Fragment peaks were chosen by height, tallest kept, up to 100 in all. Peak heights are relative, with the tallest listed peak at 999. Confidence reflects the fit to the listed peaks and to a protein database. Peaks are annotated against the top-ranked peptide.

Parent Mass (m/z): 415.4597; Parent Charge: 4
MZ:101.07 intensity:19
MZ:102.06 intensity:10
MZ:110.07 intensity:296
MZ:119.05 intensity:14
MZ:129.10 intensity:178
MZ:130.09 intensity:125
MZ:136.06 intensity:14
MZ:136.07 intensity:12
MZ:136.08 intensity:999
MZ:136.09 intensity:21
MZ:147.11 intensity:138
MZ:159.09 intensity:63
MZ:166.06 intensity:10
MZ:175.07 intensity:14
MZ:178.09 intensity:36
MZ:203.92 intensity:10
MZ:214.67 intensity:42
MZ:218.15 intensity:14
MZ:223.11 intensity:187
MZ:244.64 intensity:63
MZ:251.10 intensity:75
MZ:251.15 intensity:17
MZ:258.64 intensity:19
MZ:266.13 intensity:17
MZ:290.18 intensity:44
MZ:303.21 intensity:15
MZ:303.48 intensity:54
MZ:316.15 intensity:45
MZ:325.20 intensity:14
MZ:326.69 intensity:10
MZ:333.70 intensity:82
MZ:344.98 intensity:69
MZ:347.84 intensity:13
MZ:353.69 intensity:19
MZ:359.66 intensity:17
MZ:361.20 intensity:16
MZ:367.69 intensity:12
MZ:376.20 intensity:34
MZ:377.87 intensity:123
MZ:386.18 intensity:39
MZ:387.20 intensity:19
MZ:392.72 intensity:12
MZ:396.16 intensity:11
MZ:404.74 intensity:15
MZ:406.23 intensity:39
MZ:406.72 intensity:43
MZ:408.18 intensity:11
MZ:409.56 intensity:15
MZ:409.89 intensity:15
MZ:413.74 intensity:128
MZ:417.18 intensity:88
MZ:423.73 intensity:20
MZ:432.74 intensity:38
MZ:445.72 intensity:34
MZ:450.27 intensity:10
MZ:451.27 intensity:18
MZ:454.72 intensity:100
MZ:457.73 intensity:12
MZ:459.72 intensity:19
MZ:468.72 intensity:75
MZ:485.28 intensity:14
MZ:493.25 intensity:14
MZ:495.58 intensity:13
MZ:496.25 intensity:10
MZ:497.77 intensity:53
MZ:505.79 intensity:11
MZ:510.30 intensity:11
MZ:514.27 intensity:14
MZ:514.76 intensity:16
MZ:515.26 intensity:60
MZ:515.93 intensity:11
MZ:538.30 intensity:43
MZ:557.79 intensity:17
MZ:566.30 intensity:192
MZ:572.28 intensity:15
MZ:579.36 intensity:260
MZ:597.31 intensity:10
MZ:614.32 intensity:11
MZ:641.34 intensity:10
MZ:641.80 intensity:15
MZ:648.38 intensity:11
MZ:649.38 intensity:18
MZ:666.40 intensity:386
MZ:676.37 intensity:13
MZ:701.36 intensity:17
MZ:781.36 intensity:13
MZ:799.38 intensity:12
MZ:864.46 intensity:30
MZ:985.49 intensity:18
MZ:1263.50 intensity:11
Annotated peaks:
ion	m/z
y1 +K	147.11
y6++	413.74
y8++ +SD	514.76
y9++ +D	572.28
b2 +HQ	266.13
b4++ +IH	258.64
b5++ +D	316.15
b6++ +S	359.66
b7++ +D	417.18
y1-H2O	129.10
y1-NH3	130.09
y6-H2O++	404.74
b3-H2O	361.20
b7-H2O++	408.18
Q immonium	101.07
H immonium	110.07
W immonium	159.09
Candidate sequences:
1. HQIHDSDVRHTWK	high, 99%
Calculated mass: 1657.8073 Da
Error: +1.4 ppm
Intensity explained: 24%
Cleavages seen: 6 of 12
From protein: Plexin-A1 (Plxna1, P70206)
Protein positions: 1727-1739
Observed mass: 1657.810 Da

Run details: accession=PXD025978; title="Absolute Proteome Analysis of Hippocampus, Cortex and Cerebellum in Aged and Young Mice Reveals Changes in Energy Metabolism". The sample was prepared from Mus musculus. Cleavage enzyme: trypsin. Spectra were recorded on Q Exactive HF using HCD fragmentation.